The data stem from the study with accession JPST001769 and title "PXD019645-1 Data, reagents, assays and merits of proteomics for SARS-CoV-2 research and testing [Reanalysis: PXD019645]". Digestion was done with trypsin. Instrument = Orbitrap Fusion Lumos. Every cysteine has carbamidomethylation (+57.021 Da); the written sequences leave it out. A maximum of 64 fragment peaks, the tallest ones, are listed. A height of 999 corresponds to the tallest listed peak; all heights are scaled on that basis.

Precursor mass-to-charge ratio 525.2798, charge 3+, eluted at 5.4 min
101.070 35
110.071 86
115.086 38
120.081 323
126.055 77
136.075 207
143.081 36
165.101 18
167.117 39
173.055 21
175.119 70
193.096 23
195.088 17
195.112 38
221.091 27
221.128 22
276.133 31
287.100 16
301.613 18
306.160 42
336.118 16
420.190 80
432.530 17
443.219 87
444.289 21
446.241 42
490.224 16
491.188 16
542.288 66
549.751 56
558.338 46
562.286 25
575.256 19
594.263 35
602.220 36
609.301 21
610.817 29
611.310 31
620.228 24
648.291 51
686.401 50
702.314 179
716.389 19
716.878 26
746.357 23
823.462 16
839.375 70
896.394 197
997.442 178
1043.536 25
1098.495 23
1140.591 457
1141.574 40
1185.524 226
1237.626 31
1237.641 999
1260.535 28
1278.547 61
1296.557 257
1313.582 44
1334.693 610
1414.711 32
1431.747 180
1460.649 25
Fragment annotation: y11 at 1237.641, y12 at 1334.693, y10 at 1140.591, immonium Y at 136.075, y13 at 1431.747, immonium H at 110.071, y1 at 175.119, y6 at 686.401, y5 at 558.338, internal PPPPG at 446.241, internal PP-28 at 167.117, internal PP at 195.112, a2 at 115.086, b2 at 143.081, immonium Q at 101.070, y13-17 at 1414.711, y11-17^2 at 610.817, internal GY at 221.091, y9 at 1043.536, y10-17^2 at 562.286, internal GY-28 at 193.096, internal PPPPGY at 609.301, y4 at 444.289, y13^2 at 716.389, y7 at 823.462
Sequence: AAPPPPGYHQNGVIR
Confidence: 0.99
Modified residues: none; Formula: C71H108N22O19; Monoisotopic mass: 1572.8161 Da; Precursor error: +0.9 ppm; Bonds covered: 10 of 14; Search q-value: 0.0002; Observed mass: 1572.818 Da